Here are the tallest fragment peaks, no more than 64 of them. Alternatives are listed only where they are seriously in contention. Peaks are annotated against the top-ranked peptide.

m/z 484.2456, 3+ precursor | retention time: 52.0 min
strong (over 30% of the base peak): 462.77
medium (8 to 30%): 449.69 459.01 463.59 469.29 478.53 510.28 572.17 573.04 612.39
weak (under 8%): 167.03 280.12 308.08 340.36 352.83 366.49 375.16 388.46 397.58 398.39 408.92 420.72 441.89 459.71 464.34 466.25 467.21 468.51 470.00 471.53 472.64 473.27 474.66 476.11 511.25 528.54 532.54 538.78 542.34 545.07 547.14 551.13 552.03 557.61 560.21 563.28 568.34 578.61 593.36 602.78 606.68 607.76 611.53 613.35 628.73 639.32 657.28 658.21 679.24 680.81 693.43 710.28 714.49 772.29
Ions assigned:
- y4, 510.28
- y5 +F, 657.28
- y6 +D, 772.29
- y9^2 +GWK, 572.17
- b2 +[Carbamidomethyl]-HI, 308.08
- b4 +GW, 551.13
- b5 +K, 679.24
- a2, 280.12
- p-H2O^3, 478.53
- y4 iso1, 511.25
Assignment: [Carbamidomethyl]-HIGWKDFTAYR
P(correct): 0.50
Lower-ranked matches: H[Carbamidomethyl]IGWKDFTAYR, probability 0.35
The doubt is over which residue is modified.

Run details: Digestion of the proteins employed trypsin. Peptides were fragmented with CID. Fragment masses are of low resolution, good to about 0.5 m/z.